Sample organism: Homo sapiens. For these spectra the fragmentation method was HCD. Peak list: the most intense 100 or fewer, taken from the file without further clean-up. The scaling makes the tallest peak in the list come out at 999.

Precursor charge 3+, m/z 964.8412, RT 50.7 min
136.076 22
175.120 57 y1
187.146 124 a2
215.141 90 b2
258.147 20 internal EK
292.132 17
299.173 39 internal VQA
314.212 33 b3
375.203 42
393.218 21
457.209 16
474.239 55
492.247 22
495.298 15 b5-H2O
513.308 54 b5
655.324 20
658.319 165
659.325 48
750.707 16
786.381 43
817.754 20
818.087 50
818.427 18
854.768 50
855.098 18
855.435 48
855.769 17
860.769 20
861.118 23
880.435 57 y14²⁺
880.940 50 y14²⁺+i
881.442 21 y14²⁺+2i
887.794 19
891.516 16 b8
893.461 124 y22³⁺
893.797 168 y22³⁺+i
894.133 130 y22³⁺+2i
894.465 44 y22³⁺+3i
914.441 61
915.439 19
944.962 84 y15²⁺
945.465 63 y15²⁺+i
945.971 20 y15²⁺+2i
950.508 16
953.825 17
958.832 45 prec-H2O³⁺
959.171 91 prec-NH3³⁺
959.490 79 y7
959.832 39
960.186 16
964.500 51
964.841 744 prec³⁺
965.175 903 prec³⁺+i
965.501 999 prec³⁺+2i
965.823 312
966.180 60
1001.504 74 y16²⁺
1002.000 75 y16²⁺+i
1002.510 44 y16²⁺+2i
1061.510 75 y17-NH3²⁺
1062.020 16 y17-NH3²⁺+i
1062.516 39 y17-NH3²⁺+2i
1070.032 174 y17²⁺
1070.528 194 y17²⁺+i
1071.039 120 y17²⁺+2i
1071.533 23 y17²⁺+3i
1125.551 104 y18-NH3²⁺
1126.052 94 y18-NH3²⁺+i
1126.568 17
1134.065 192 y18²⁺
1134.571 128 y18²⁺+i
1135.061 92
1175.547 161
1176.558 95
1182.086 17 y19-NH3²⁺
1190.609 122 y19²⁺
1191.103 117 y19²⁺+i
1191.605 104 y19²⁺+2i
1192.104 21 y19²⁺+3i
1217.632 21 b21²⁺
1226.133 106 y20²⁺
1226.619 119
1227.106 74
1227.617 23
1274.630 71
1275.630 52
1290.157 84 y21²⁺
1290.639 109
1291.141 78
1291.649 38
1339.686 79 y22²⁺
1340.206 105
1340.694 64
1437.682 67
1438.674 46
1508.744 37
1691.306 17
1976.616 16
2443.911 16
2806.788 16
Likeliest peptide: TIVQAIQHIEGTQEKQELEEEQRR (prob. 99%)
Modified residues: none
Molecular formula: C121H202N38O44
Precursor error: +9.7 ppm
Bond coverage: 12 of 23
Source protein: Transcription factor AP-4 (TFAP4, Q01664)
Position in protein: 271-294
Measured neutral mass: 2891.502 Da
Order not fixed by the main ion series: T1-I2, G11-E17, L18-E21, Q22-R23